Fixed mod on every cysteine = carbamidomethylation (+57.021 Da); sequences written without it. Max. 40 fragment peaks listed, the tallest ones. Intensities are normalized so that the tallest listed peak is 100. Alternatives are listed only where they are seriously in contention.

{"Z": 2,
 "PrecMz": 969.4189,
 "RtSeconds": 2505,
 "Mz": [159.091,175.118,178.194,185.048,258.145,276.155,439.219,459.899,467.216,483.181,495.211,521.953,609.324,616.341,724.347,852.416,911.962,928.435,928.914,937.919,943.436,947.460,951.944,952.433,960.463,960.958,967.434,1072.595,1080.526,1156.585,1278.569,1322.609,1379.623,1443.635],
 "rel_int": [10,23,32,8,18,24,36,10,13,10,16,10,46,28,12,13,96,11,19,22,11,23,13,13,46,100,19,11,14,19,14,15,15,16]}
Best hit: WNGHTDM(ox)IDQDGLYEK - very high
Modified residues: oxidation on M7
Chemical formula: C83H120N22O30S
Theoretical neutral mass: 1936.8261 Da
Explained intensity: 30%
Backbone bonds with an ion: 8 of 15
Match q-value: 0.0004
Source protein: Prenylcysteine oxidase 1 (PCYOX1, Q9UHG3)
Protein positions: 485-500
Measured neutral mass: 1936.823 Da
What each peak is:
* 609.32 = y5
* 439.22 = y3
* 276.16 = y2
* 967.43 = y8
* 258.15 = y2-H2O
* 495.21 = b4
* 1443.64 = y12
* 1080.53 = y9
* 852.42 = y7
* 467.22 = a4
* 724.35 = y6
* 159.09 = immonium W

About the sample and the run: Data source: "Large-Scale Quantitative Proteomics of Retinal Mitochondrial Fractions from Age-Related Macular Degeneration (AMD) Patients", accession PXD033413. organism=Homo sapiens. RPE pellets freeze/thawed, differential centrifugation to organelle-enriched fraction; surfactant cocktail extraction, precipitation, on-pellet tryptic digestion; nano-LC (65 cm C18, 180 min) Orbitrap Fusion Lumos DDA, HCD, 240k MS1 (IonStar label-free). Experimental condition: material: retinal pigment epithelium, organelle-enriched fraction; clinical group: early AMD (Minnesota Grading System stage 2). Digested with trypsin. The instrument in this experiment was Orbitrap Fusion Lumos.